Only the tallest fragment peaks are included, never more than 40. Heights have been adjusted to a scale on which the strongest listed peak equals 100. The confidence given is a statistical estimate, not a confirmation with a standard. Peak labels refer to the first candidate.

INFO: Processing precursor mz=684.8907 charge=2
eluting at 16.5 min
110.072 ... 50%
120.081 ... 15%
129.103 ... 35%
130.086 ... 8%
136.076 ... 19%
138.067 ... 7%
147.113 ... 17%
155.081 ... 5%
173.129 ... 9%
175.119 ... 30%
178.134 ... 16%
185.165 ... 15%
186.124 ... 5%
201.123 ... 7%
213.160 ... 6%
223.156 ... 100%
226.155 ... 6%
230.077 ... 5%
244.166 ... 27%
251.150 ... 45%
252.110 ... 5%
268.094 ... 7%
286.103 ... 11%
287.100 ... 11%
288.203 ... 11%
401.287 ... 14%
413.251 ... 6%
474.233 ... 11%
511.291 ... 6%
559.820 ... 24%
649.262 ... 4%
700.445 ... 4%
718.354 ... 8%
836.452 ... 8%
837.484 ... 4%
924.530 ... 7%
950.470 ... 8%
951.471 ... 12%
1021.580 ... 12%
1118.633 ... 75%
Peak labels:
175.12: y1
288.20: y2
401.29: y3
924.53: y8
1021.58: y9
511.29: y9++
1118.63: y10
559.82: y10++
251.15: b2
223.16: a2
110.07: immonium H
Best hit: HIPPSHALDLIR
Match confidence: very likely, 90%
Alternatives: HIPPSHALDIIR, long shot, 10%
Mass alone cannot separate the I and L versions.
Elemental formula: C62H101N19O16 | Calculated monoisotopic mass: 1367.7674 Da | Precursor error: -0.4 ppm | Matched intensity: 55% | Bond coverage: 6 of 11 | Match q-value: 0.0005 | Measured neutral mass: 1367.767 Da | Stretches of unproven order: H1-I2, S5-D9

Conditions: Proteins were digested with trypsin. What were the spectra measured on? Q Exactive.